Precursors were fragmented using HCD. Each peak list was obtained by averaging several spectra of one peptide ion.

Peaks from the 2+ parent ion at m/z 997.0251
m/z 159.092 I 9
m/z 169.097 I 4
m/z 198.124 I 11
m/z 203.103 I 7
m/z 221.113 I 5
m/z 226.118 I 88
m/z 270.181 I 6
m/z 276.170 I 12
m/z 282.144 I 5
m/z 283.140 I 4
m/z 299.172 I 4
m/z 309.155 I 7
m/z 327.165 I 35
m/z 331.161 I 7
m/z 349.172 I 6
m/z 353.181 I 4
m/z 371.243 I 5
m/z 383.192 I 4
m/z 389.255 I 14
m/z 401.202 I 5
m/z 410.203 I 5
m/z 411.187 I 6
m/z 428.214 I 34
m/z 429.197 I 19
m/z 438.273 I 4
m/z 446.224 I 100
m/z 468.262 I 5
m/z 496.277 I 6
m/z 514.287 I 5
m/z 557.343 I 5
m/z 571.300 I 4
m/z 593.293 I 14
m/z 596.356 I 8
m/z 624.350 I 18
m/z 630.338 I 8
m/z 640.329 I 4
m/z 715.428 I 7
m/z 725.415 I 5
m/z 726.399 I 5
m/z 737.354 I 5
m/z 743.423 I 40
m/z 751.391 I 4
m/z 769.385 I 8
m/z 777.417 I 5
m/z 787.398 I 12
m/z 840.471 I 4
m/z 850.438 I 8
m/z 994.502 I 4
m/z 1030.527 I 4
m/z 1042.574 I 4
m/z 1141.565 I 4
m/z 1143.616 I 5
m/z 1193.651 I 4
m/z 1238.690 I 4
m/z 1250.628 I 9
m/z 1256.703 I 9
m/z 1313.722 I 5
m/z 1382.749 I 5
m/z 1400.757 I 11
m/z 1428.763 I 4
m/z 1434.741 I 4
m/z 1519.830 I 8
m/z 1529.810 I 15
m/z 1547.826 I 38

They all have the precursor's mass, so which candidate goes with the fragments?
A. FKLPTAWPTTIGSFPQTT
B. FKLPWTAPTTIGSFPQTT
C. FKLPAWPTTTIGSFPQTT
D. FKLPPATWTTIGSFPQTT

C
In terms of matched b and y ions, the counts are 14 for A, 14 for B, 17 for C and 14 for D.

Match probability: 0.99
Labelled peaks: 159.092 (imm(W)); 169.097 (int. PA); 198.124 (int. PQ-CO); 203.103 (y2-H2O); 221.113 (y2); 226.118 (int. PQ); 276.170 (b2); 309.155 (int. PQT-H2O); 327.165 (int. PQT); 331.161 (y3-H2O); 349.172 (y3); 371.243 (b3-H2O); 389.255 (b3); 401.202 (int. PTTT); 428.214 (y4-H2O); 429.197 (y4-NH3); 446.224 (y4); 468.262 (int. LPAW); 514.287 (int. PTTTI); 557.343 (b5); 571.300 (int. PTTTIG); 593.293 (y5); 715.428 (a6); 725.415 (b6-H2O); 726.399 (b6-NH3); 743.423 (b6); 840.471 (b7); 850.438 (y8); 1042.574 (b9); 1143.616 (b10); 1238.690 (b11-H2O); 1250.628 (y12); 1256.703 (b11); 1313.722 (b12); 1382.749 (b13-H2O); 1400.757 (b13); 1519.830 (a14); 1529.810 (b14-H2O); 1547.826 (b14)